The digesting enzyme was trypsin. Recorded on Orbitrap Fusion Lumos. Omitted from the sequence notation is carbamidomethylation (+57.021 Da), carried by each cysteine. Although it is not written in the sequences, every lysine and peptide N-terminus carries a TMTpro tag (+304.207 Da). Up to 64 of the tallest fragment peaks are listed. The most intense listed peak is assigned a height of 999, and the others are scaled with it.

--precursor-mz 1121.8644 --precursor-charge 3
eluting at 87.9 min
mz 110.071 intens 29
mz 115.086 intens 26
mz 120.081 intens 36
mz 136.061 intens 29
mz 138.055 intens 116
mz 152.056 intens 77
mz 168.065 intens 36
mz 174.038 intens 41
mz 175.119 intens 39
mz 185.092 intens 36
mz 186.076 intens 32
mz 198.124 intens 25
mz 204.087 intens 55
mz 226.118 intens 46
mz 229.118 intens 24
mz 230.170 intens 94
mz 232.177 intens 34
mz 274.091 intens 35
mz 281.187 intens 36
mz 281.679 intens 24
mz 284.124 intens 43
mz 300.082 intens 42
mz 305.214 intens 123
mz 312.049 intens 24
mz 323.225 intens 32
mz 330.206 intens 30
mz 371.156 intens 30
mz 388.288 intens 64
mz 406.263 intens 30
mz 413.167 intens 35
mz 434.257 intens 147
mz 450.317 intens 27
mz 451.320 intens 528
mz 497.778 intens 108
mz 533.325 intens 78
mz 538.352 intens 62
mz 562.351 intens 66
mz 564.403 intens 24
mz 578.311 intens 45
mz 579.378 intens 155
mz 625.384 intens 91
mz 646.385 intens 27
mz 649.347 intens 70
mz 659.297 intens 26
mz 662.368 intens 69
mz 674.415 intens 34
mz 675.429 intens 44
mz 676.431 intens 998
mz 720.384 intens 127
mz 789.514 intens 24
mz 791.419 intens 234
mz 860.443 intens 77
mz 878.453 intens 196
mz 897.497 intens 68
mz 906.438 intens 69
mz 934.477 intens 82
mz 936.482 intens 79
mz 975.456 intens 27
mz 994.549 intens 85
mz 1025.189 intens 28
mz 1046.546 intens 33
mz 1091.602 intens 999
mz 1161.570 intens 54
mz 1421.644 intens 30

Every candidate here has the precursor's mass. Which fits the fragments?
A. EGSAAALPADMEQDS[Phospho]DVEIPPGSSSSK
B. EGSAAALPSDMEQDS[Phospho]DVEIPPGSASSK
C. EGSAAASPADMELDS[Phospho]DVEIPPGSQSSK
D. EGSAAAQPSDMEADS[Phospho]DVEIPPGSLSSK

C fits best. Matched b and y ions by option: 8 for A, 8 for B, 16 for C and 8 for D.

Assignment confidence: 0.99
Annotation:
ion	m/z
internal-SP	185.092
internal-LD	229.118
internal-PAD	284.124
intact tag	305.214
internal-SPAD	371.156
a1	406.263
b1	434.257
y1	451.320
y7++	497.778
y2	538.352
b3	578.311
y3	625.384
b4	649.347
b5	720.384
b6	791.419
b7-H2O	860.443
b7	878.453
y6	897.497
y7	994.549
b9	1046.546
y8	1091.602
b10	1161.570
b12	1421.644